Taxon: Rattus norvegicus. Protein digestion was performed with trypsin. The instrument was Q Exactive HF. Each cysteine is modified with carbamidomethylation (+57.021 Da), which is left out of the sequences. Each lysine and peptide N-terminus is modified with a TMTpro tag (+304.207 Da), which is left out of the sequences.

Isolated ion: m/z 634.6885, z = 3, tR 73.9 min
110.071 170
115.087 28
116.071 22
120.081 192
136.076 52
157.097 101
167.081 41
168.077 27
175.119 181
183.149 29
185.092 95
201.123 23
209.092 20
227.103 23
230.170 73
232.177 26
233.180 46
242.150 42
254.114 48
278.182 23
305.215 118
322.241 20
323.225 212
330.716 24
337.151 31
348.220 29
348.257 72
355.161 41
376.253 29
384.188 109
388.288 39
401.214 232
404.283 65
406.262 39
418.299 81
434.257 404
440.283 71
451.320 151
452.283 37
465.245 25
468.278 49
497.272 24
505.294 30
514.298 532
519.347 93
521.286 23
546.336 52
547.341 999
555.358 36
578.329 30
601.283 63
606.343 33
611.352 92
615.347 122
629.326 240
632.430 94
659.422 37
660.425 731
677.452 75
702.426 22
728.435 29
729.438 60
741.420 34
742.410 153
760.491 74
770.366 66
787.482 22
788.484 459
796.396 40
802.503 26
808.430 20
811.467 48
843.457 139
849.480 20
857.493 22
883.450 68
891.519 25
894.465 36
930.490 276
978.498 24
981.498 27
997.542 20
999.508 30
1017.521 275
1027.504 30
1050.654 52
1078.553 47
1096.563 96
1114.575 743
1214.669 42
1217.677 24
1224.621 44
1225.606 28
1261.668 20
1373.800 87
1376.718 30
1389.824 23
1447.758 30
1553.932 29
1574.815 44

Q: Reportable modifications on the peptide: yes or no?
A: No, none to report.

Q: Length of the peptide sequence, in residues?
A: 14 amino acid residues.

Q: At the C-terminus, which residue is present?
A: Arginine (R)

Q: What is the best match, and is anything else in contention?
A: ELLQPSSTLDIPER - very high

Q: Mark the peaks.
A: internal-PS-CO 157.097; internal-PS-H2O 167.081; y1 175.119; internal-PS 185.092; internal-PE-H2O 209.092; internal-PE 227.103; internal-LQ 242.150; intact tag 305.215; y3-NH3 384.188; y3 401.214; a1 406.262; b1 434.257; internal-LLQP 452.283; y4-NH3 497.272; y4 514.298; a2 519.347; b2 547.341; internal-PSSTLD 601.283; y5 629.326; a3 632.430; b3 660.425; y6 742.410; a4 760.491; b4 788.484; y7 843.457; y8 930.490; y9-H2O 999.508; y9 1017.521; y10-H2O 1096.563; y10 1114.575; y11-H2O 1224.621; y11-NH3 1225.606

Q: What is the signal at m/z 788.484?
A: At m/z 788.484: b4, corresponding to the first 4 residues (ELLQ), charge 1+.

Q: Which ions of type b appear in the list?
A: b1, b2, b3 and b4.